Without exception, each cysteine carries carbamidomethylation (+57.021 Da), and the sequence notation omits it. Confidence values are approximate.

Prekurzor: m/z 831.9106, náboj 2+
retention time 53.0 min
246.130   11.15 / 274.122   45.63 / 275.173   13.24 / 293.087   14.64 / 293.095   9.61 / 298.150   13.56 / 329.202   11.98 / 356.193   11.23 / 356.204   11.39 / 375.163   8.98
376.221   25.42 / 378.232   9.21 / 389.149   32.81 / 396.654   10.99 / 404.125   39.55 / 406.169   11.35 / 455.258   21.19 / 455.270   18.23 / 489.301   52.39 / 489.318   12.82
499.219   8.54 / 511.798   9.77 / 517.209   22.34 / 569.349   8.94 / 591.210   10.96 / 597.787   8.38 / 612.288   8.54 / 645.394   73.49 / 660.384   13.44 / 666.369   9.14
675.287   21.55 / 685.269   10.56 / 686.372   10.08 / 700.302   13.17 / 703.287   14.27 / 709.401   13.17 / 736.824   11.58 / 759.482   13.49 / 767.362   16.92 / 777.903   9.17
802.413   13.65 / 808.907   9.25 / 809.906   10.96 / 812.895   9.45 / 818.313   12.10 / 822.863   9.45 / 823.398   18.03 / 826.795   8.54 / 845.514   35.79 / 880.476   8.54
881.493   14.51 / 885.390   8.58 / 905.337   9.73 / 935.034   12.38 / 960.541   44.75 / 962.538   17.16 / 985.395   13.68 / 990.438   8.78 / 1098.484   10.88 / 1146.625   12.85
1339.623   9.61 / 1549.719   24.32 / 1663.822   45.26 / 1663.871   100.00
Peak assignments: a(2) = 246.130, b(2) = 274.122, y(2) = 275.173, y(3) = 376.221, b(3) = 389.149, internal-CDQ = 404.125, y(4) = 489.301, b(4) = 517.209, y(6) = 645.394, b(5)-H2O = 685.269, b(5) = 703.287, b(6) = 818.313, p-NH3^2 = 823.398, y(8) = 845.514, b(7) = 905.337, y(9) = 960.541, y(10) = 1146.625, y(13) = 1549.719
Suggested sequence: ICDQWDSLGVLTQK (confidence 99%)
Mods: only the fixed ones
Chemical formula: C72H115N19O24S
Theoretical neutral mass: 1661.8083 Da
Matched intensity: 43%
Bonds covered: 11 of 13
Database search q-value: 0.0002
Precursor neutral mass: 1661.807 Da
Residues the ladder does not order: G9-V10, Q13-K14

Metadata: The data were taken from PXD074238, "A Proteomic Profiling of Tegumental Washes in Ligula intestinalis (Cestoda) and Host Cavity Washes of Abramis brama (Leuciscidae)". The study characterises the host–parasite interface between Ligula intestinalis plerocercoids and their fish host, the common bream. Proteomes of tegumental washes from the parasite surface and of body cavity washes from infected and uninfected bream were compared, with each sample run in duplicate. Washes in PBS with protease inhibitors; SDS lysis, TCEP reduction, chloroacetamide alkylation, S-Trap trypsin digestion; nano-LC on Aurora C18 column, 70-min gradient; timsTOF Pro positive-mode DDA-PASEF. Digestion of the proteins employed trypsin. These spectra were measured on timsTOF Pro.